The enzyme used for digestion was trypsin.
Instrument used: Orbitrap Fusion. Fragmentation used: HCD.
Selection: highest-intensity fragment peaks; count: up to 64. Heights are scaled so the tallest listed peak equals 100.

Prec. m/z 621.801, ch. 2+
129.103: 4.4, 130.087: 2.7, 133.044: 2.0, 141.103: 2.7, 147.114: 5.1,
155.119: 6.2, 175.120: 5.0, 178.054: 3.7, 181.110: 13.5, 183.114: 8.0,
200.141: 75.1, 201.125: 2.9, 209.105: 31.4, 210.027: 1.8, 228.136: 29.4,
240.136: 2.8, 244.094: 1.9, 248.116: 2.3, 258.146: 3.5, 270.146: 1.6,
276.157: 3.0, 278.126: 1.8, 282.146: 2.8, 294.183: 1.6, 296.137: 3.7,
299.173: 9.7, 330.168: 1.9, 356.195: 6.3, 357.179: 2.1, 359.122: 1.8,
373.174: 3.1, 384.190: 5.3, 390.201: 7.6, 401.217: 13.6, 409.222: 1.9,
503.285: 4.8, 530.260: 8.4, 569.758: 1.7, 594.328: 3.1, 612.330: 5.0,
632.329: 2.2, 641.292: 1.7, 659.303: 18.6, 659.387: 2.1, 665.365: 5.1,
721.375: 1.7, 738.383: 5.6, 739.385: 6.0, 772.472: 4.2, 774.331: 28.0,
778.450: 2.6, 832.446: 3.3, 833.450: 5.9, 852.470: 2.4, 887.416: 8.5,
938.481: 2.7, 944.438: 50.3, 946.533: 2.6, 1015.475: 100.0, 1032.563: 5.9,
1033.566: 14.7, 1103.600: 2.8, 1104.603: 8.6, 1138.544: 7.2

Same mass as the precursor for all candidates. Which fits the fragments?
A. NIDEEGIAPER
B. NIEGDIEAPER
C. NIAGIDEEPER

C (NIAGIDEEPER).

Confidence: 99%
Annotated peaks: 1015.475 y9; 200.141 a2; 944.438 y8; 228.136 b2; 774.331 y6; 659.303 y5; 401.217 y3; 299.173 b3; 887.416 y7; 530.260 y4; 356.195 b4; 384.190 y3-NH3; 175.120 y1; 282.146 b3-NH3; 357.179 internal-AGID; 641.292 y5-H2O